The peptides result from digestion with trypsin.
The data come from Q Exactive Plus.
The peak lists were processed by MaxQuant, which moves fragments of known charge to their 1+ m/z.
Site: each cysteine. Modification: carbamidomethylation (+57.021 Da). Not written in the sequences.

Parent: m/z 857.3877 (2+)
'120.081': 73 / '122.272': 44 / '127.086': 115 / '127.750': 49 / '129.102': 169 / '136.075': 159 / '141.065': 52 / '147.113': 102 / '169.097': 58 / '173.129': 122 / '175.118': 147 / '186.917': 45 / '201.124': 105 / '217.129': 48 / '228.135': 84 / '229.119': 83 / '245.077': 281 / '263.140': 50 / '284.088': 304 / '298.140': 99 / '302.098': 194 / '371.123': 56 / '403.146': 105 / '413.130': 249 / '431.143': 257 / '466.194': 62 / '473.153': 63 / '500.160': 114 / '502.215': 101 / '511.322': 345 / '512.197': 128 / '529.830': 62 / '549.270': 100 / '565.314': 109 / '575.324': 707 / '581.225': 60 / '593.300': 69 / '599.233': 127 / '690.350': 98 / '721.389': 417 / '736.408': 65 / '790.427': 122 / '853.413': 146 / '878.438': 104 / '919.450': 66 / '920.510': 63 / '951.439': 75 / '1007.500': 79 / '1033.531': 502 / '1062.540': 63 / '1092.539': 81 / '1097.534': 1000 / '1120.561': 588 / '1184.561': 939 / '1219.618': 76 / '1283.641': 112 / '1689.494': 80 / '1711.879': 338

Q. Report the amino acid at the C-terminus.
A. That is lysine (K).

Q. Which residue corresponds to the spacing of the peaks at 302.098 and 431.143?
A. The peaks are 129.045 apart, matching glutamate (E) with residue mass 129.043.

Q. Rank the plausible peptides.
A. EGDEVSPFYDPM[+15.9949]LAK (near certain, 99%)

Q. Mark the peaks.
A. 120.081 [immonium F], 129.102 [y1-H2O], 136.075 [immonium Y], 147.113 [y1], 201.124 [y2-NH3], 229.119 [EV internal], 245.077 [DE internal], 284.088 [b3-H2O], 302.098 [b3], 403.146 [a4], 413.130 [b4-H2O], 431.143 [b4], 511.322 [y5-CH4SO], 512.197 [b5-H2O], 549.270 [y9(2+)], 575.324 [y5], 599.233 [b6-H2O], 690.350 [y6], 853.413 [y7], 1033.531 [y9-CH4SO], 1097.534 [y9], 1120.561 [y10-CH4SO], 1184.561 [y10], 1283.641 [y11]

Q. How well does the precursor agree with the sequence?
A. We calculate m/z 857.3875, so the error is +0.3 ppm.